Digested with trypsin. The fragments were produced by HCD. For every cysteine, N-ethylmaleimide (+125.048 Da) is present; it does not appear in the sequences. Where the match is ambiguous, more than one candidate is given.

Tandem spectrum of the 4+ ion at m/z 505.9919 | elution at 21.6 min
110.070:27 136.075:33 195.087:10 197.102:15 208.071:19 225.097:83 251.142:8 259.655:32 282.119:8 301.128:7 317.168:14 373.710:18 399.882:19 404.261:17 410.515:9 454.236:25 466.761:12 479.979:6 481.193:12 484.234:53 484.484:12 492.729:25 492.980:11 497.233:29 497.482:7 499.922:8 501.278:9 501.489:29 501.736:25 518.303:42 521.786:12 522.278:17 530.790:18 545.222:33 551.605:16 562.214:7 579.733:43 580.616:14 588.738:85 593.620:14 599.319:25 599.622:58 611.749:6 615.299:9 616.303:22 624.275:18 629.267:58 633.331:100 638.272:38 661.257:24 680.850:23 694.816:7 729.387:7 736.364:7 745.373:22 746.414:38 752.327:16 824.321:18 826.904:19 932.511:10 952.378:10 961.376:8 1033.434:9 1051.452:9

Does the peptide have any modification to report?
Negative.

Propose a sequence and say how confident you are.
SHGSYEYHQSVIDNTRK
Estimated confidence: 99%

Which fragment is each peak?
* 633.33 = y5+
* 588.74 = b10++
* 225.10 = b2+
* 599.62 = y15+++
* 629.27 = b11-H2O++
* 484.23 = y16++++
* 579.73 = b10-H2O++
* 518.30 = y4+
* 638.27 = b11++
* 746.41 = y6+
* 136.08 = immonium Y
* 545.22 = b9++
* 259.66 = y4++
* 501.49 = p-H2O++++
* 110.07 = immonium H
* 454.24 = y11+++
* 501.74 = p-NH3++++
* 599.32 = y10++
* 661.26 = b6+
* 680.85 = y11++
* 745.37 = y12++
* 616.30 = y5-NH3+
* 399.88 = y10+++
* 826.90 = y13++
* 373.71 = y6++
* 824.32 = b7+
* 530.79 = y9++
* 522.28 = y9-NH3++
* 404.26 = y3+
* 551.61 = y13+++
* 752.33 = b13++
* 197.10 = a2+
* 580.62 = y14+++
* 317.17 = y5++
* 481.19 = b8++
* 521.79 = y9-H2O++
* 466.76 = y8++
* 484.48 = y16++++ isotope
* 195.09 = internal HG
* 932.51 = y8+
* 501.28 = y4-NH3+
* 282.12 = b3+
* 251.14 = y4-NH3++
* 961.38 = b8+
* 736.36 = y12-H2O++
* 729.39 = y6-NH3+
* 301.13 = internal YH
* 694.82 = b12++